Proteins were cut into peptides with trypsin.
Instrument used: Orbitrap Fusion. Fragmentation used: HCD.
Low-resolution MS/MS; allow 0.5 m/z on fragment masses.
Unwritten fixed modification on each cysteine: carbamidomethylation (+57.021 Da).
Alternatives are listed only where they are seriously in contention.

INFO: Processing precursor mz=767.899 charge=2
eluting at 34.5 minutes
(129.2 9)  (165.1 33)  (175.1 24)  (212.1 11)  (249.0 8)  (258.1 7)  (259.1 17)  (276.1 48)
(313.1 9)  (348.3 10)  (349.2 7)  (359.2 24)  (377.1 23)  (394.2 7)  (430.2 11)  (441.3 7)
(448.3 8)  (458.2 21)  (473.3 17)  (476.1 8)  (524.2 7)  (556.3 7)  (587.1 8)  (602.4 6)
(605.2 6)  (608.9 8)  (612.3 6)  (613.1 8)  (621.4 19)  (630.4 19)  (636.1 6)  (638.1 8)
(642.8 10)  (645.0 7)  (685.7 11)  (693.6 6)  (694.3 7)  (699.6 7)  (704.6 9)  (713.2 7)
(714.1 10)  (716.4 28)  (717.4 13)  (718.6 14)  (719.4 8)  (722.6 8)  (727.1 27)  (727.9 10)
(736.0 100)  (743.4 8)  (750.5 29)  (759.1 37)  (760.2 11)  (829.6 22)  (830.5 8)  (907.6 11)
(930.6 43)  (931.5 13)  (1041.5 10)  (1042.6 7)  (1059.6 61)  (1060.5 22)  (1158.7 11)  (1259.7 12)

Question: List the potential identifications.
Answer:
1) M(ox)QTVETLNEGLKR (confidence 0.99)

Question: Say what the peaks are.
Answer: 175.1 y1, 258.1 b2-H2O, 259.1 b2-NH3, 276.1 b2, 359.2 b3-H2O, 377.1 b3, 448.3 a4, 458.2 b4-H2O, 473.3 y4, 476.1 b4, 602.4 y5, 605.2 b5, 621.4 y11-H2O^2, 630.4 y11^2, 694.3 y12^2, 716.4 y6, 717.4 y6 M+1, 759.1 p-H2O^2, 829.6 y7, 830.5 y7 M+1, 930.6 y8, 931.5 y8 M+1, 1041.5 y9-H2O, 1059.6 y9, 1060.5 y9 M+1, 1158.7 y10, 1259.7 y11

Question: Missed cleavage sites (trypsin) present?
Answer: Missed sites: 1, after K12.

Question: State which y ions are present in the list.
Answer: y1, y4, y5, y6, y7, y8, y9, y10, y11 and y12.